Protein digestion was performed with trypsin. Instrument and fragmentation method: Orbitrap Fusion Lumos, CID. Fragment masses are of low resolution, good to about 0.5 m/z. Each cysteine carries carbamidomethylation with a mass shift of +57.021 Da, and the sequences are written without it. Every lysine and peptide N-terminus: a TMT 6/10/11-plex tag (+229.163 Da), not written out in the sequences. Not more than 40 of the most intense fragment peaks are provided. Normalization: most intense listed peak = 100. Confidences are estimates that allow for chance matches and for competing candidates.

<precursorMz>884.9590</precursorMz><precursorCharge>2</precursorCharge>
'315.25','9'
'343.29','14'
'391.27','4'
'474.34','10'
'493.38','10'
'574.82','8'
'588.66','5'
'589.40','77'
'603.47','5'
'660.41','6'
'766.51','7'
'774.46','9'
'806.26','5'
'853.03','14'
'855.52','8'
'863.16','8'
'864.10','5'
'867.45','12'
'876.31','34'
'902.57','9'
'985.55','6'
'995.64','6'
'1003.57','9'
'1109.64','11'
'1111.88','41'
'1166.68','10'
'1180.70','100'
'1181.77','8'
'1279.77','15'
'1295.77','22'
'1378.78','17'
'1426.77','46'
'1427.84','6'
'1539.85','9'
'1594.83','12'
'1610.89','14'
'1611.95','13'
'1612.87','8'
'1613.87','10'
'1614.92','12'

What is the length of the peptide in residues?
The peptide has 13 residues.

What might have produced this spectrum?
IMDANQTYLVSER, confident

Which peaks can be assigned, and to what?
y3 391.27, y5 603.47, y6 766.51, y7 867.45, y8 995.64, y9 1109.64, y10 1180.70, y11 1295.77, y12 1426.77, b1 343.29, b2 474.34, b3 589.40, b4 660.41, b5 774.46, b6 902.57, b7 1003.57, b8 1166.68, b9 1279.77, b10 1378.78, b12 1594.83, b7-H2O 985.55, a1 315.25, prec-H2O++ 876.31, y10 iso1 1181.77, y12 iso1 1427.84

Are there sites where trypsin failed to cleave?
None.

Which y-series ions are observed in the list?
y3, y5, y6, y7, y8, y9, y10, y11 and y12.

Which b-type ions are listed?
b1, b2, b3, b4, b5, b6, b7, b8, b9, b10 and b12.

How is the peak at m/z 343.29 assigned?
The peak at m/z 343.29 is the ion b1, which here means the first residue (I), charge 1+.